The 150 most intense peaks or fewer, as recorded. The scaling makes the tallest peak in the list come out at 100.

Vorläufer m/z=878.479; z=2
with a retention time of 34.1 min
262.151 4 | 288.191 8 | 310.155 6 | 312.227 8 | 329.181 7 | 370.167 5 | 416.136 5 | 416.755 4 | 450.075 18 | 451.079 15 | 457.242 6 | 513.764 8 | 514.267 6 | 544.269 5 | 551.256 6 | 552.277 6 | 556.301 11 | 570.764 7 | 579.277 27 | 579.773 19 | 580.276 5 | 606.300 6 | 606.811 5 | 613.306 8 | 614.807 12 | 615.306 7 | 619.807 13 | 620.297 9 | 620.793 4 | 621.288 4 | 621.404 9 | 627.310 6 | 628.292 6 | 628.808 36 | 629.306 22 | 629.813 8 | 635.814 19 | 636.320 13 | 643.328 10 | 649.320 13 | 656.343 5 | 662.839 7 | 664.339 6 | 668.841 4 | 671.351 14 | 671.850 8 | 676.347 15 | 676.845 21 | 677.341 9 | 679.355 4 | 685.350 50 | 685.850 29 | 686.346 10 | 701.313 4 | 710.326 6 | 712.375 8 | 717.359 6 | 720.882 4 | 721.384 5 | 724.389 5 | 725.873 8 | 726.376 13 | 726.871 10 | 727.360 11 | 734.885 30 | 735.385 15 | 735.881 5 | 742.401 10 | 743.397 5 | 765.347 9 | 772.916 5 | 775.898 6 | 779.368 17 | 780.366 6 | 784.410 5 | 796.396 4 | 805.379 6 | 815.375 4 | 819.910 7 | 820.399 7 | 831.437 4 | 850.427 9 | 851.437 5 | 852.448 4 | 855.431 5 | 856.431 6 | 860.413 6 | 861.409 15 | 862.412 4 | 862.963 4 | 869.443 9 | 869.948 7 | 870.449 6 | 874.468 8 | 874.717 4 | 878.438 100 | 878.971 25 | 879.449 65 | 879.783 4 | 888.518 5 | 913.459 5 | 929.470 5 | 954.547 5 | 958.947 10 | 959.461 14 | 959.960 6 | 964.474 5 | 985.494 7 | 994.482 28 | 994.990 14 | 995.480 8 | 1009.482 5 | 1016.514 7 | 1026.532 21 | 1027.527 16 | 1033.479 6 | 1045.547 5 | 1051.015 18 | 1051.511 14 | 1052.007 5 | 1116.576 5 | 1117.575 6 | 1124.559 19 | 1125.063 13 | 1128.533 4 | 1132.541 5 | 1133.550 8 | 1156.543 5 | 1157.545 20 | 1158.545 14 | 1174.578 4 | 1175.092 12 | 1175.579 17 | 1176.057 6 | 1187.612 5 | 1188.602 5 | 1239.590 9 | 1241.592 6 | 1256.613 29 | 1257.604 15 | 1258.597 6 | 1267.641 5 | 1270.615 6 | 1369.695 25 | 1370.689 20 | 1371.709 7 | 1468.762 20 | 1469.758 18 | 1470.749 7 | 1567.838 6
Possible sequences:
1. VKEAQSVNEGDVLVVLG - 99%
Calculated mass: 1754.9414 Da | From protein: Acetyl-CoA carboxylase biotin carboxyl carrier protein subunit (BHS09_27985, Q1A7N3) | Position in protein: 54-70 | Organism: Myxococcus xanthus
Identified fragments: {"288.191": "y3 +VLG", "556.301": "b5", "643.328": "b6 +S", "742.401": "b7 +V", "985.494": "b9 +NE", "1157.545": "b11 +GD", "579.277": "b11(2+)", "1256.613": "b12 +V", "628.808": "b12(2+)", "1369.695": "b13 +L", "685.350": "b13(2+)", "1468.762": "b14 +V", "734.885": "b14(2+)", "1567.838": "b15 +V", "784.410": "b15(2+)", "724.389": "b7-H2O", "570.764": "b11-NH3(2+)", "1239.590": "b12-NH3", "619.807": "b12-H2O(2+)", "620.297": "b12-NH3(2+)", "676.347": "b13-H2O(2+)", "676.845": "b13-NH3(2+)", "725.873": "b14-H2O(2+)", "726.376": "b14-NH3(2+)", "775.898": "b15-NH3(2+)", "312.227": "int VLV", "329.181": "int KEA", "457.242": "int KEAQ", "620.793": "b12-NH3(2+) M+1", "621.288": "b12-NH3(2+) M+2", "629.306": "b12(2+) M+1", "629.813": "b12(2+) M+2", "677.341": "b13-NH3(2+) M+1", "685.850": "b13(2+) M+1", "686.346": "b13(2+) M+2", "735.385": "b14(2+) M+1", "735.881": "b14(2+) M+2", "1158.545": "b11 M+1", "1370.689": "b13 M+1", "1469.758": "b14 M+1"}

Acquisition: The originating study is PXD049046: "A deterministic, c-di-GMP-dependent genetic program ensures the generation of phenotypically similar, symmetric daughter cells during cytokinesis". The material is from Myxococcus xanthus. Conditions of this sample: material: cells; treatment: biotin 100 µM and cephalexin 35 µg/ml; time: 4 h; medium: 1% CTT liquid medium; extract: streptavidin enrichment of biotinylated proteins, on-bead tryptic digest. Protein digestion was performed with trypsin. The measurements used Orbitrap Exploris 480 as the mass spectrometer and HCD for fragmentation.